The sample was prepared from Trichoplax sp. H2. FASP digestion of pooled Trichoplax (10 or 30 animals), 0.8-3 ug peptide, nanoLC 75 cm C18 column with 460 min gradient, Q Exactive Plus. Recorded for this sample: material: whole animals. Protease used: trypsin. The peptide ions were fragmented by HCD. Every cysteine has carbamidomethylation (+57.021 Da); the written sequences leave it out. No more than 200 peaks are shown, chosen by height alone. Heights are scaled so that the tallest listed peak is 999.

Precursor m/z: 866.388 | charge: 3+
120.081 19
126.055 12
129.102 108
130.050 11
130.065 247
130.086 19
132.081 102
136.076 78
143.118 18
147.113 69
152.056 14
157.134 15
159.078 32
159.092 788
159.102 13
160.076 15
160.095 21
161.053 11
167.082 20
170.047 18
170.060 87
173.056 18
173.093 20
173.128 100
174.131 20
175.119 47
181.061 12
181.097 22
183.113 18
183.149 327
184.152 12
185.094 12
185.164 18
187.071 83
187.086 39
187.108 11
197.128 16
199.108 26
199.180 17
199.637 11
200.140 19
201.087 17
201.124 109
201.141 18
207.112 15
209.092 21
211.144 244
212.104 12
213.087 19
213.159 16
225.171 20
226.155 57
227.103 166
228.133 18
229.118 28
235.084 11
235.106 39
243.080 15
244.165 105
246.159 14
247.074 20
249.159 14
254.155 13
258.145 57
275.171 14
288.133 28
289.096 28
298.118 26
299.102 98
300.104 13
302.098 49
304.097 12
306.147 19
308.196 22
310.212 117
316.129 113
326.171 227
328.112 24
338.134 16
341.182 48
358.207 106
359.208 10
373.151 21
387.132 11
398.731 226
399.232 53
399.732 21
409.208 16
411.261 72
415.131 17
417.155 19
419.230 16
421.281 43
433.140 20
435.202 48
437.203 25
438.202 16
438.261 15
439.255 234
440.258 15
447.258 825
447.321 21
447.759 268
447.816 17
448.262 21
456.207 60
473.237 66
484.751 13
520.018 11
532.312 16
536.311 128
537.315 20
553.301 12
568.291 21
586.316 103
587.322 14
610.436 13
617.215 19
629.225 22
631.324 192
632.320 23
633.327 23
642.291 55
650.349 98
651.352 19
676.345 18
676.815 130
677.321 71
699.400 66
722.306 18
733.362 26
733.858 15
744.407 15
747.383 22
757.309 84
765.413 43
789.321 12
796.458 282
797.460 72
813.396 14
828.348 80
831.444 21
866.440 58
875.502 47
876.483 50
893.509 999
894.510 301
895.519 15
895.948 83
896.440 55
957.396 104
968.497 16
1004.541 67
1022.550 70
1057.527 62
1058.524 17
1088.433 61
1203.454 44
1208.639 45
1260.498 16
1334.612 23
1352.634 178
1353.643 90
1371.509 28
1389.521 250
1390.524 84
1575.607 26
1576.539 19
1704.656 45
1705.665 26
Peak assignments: 129.102 -> y1-H2O, 130.086 -> y1-NH3, 147.113 -> y1, 159.092 -> immonium W, 160.095 -> immonium W isotope, 173.056 -> int DG, 173.093 -> int AE-CO, 183.149 -> int PL-CO, 184.152 -> int PL-CO isotope, 185.094 -> int PD-CO, 187.071 -> int DA, 199.108 -> int EP-CO, 201.087 -> int AE, 201.124 -> int ID-CO, 209.092 -> int EP-H2O, 211.144 -> int PL, 212.104 -> int NP, 213.087 -> int PD, 226.155 -> b2, 227.103 -> int EP, 229.118 -> int ID, 244.165 -> y2, 247.074 -> int MD, 288.133 -> int EW-CO, 298.118 -> int EW-H2O, 302.098 -> int DGE, 304.097 -> int MDG, 308.196 -> int PPL, 316.129 -> int EW, 328.112 -> int PDD, 341.182 -> b3, 358.207 -> y3, 359.208 -> y3 isotope, 373.151 -> int WDA, 398.731 -> y7²⁺, 399.232 -> y7²⁺ isotope, 399.732 -> y7²⁺ 2nd isotope, 421.281 -> int PPLI, 433.140 -> int EMDG, 439.255 -> int PLID, 440.258 -> int PLID isotope, 447.258 -> y8²⁺, 447.759 -> y8²⁺ isotope, 448.262 -> y8²⁺ 2nd isotope, 456.207 -> b4, 473.237 -> y4, 536.311 -> int PPLID, 537.315 -> int PPLID isotope, 553.301 -> int PLIDN, 586.316 -> y5, 587.322 -> y5 isotope, 642.291 -> b5, 650.349 -> int PPLIDN, 651.352 -> int PPLIDN isotope, 699.400 -> y6, 757.309 -> b6, 796.458 -> y7, 797.460 -> y7 isotope, 828.348 -> b7, 875.502 -> y8-H2O, 876.483 -> y8-NH3, 893.509 -> y8, 894.510 -> y8 isotope, 895.519 -> y8 2nd isotope, 957.396 -> b8, 1004.541 -> y9-H2O, 1022.550 -> y9, 1088.433 -> b9, 1203.454 -> b10, 1208.639 -> y10, 1260.498 -> b11, 1371.509 -> b12-H2O, 1389.521 -> b12, 1390.524 -> b12 isotope, 1575.607 -> b13, 1704.656 -> b14, 1705.665 -> b14 isotope
Likeliest peptide: KPDDWDAEMDGEWEPPLIDNPK
Est. probability: 0.99
Close rivals: n/a
Cleavages seen: 20 of 21
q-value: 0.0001
From protein: Calnexin (TRIADDRAFT_50321, B3RYH9)
Residues whose order the peaks leave open: K1-P2